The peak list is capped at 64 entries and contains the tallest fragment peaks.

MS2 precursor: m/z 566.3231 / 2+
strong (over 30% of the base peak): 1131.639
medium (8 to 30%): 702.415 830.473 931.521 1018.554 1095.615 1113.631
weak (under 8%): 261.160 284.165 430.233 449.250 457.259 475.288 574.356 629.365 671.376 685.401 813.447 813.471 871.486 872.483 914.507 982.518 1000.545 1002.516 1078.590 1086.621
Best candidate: ISTQQVK[hydroxyisobutyryl]NK (90%)
Molecular formula: C48H86N14O17 | Calculated monoisotopic mass: 1130.6295 Da | Bonds covered: 7 of 8 | Source protein: Glutathione S-transferase kappa 1 (Gstk1, Q9DCM2) | Neutral mass: 1130.632 Da
Annotation: 430.233: b4; 457.259: y7-H2O²⁺; 475.288: y3; 574.356: y4; 702.415: y5; 813.447: y6-NH3; 830.473: y6; 871.486: b7; 931.521: y7; 1000.545: y8-H2O; 1018.554: y8; 1131.639: parent

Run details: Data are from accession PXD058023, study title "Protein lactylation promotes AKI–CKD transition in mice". The material is from Mus musculus. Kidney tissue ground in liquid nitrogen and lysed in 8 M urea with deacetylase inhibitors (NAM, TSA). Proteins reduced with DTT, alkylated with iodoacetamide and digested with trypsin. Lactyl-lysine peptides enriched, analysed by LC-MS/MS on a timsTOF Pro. Experimental condition: material: kidney. Digest: trypsin. Spectrometer: timsTOF Pro. The peak lists were processed by MaxQuant, which moves fragments of known charge to their 1+ m/z.